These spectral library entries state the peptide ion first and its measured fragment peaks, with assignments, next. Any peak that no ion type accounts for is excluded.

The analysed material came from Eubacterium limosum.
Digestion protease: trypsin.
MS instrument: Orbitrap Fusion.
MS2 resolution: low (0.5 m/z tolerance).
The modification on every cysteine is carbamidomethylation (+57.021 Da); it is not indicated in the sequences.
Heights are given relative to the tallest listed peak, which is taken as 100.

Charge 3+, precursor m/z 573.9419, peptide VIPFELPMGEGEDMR
{185.23, 4} "a2"
{213.20, 13} "b2"
{397.30, 6} "y7²⁺"
{511.31, 46} "y9²⁺"
{586.37, 19} "b5"
{587.31, 4} "b5+i"
{607.30, 23} "y5"
{608.49, 8} "y5+i"
{632.43, 7} "y11²⁺"
{699.37, 21} "b6"
{700.46, 8} "b6+i"
{754.57, 100} "y13²⁺"
{793.33, 8} "y7"
Posterior probability: 0.99